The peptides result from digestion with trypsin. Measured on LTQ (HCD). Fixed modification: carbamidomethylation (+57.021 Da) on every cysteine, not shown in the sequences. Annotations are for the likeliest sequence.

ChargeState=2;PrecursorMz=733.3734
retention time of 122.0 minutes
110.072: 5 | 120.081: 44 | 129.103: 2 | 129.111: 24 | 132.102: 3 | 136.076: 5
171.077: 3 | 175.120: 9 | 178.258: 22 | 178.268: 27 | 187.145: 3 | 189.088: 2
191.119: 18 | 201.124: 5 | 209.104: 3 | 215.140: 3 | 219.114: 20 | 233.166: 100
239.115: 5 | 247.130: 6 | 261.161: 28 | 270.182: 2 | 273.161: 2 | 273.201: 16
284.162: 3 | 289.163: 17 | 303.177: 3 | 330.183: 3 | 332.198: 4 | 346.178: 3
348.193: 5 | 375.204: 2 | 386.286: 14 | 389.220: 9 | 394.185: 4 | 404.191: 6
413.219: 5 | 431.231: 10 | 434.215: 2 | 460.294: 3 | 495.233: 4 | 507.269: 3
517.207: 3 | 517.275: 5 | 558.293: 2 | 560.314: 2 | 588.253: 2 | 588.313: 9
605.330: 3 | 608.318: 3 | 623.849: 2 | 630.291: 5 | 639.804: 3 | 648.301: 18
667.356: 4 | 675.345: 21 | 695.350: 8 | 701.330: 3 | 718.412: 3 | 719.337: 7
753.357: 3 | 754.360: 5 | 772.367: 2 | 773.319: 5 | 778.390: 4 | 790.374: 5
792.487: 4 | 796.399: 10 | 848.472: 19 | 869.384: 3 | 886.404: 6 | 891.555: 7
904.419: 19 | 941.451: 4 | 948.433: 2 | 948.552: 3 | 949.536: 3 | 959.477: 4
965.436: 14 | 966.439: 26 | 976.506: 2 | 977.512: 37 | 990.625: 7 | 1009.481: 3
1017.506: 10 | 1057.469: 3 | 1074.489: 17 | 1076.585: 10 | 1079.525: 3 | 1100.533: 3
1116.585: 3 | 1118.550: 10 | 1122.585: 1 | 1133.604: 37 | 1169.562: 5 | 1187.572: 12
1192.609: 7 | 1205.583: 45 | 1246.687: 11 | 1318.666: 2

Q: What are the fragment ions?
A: {"y1": 132.10, "y2": 247.13, "y5": 648.30, "y6": 719.34, "y7": 790.37, "y8": 904.42, "y9": 1017.51, "y10": 1118.55, "y11": 1205.58, "y12": 1318.67, "b2": 261.16, "b3": 348.19, "y5-H2O": 630.29, "y6-H2O": 701.33, "y7-H2O": 772.37, "y8-H2O": 886.40, "y10-H2O": 1100.53, "y11-H2O": 1187.57, "b3-H2O": 330.18, "b4-H2O": 431.23, "a2": 233.17, "int(NAAH)": 394.19, "int(HTYD)": 517.21, "imm(H)": 110.07, "imm(F)": 120.08, "imm(Y)": 136.08}

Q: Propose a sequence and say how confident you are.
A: FISTINAAHTYDI (prob. 99%)

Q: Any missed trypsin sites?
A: Missed sites: 0.

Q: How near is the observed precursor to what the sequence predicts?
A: That is an error of +5.0 ppm, since the calculated m/z is 733.3697.